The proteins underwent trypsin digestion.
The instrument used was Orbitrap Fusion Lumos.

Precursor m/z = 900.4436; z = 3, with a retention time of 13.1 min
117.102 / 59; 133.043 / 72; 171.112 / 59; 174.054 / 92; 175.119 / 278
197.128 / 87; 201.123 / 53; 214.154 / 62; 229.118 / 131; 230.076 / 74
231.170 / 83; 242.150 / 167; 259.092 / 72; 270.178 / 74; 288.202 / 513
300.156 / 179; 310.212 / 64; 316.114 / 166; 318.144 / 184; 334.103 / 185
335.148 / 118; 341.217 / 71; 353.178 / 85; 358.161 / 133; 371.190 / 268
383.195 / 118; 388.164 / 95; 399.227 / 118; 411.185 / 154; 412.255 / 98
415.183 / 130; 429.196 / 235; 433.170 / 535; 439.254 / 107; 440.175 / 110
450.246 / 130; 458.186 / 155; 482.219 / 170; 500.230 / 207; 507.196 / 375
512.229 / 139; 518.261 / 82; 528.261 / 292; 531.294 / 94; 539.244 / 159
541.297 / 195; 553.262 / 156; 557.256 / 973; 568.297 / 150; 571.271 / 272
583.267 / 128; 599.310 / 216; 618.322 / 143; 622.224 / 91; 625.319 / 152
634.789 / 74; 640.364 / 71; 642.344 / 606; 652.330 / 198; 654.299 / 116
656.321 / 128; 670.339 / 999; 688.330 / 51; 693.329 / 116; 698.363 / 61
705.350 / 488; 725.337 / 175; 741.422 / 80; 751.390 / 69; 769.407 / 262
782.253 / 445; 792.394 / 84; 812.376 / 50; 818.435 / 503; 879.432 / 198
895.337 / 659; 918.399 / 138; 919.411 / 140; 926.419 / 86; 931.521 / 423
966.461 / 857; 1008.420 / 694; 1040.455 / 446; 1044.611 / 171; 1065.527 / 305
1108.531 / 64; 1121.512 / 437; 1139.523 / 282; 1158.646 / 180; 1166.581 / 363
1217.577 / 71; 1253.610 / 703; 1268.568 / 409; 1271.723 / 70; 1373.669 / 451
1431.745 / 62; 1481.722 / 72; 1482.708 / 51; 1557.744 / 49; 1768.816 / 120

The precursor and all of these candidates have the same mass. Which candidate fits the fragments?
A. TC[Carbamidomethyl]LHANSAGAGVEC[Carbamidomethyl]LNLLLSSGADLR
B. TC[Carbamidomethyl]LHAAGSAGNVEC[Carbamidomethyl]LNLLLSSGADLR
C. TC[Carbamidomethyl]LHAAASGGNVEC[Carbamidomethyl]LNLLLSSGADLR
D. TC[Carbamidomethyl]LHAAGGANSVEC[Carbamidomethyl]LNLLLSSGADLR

Option C. Per candidate, the matched b and y ions number 19 for A, 21 for B, 23 for C and 20 for D.

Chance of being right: 0.99
Assignments: 133.043 Imm-C(cam), 175.119 y1, 288.202 y2, 300.156 int. ADL, 341.217 int. LNL, 353.178 y7 2+, 388.164 int. C[Carbamidomethyl]LN, 482.219 int. C[Carbamidomethyl]LHA, 512.229 b4, 531.294 y5, 583.267 b5, 618.322 y6, 634.789 b13 2+, 654.299 b6, 688.330 y7-NH3, 705.350 y7, 725.337 b7, 812.376 b8, 818.435 y8, 926.419 b10, 931.521 y9, 1040.455 b11, 1044.611 y10, 1121.512 b12-H2O, 1139.523 b12, 1158.646 y11, 1268.568 b13, 1271.723 y12, 1431.745 y13, 1768.816 b17
Further peaks fit a co-eluting peptide: GDNDEFLLLC[Carbamidomethyl]DGC[Carbamidomethyl]DR, charge 2, m/z 899.87; its peaks: 507.196 y4, 622.224 y5, 782.253 y6, 895.337 y7, 1008.420 y8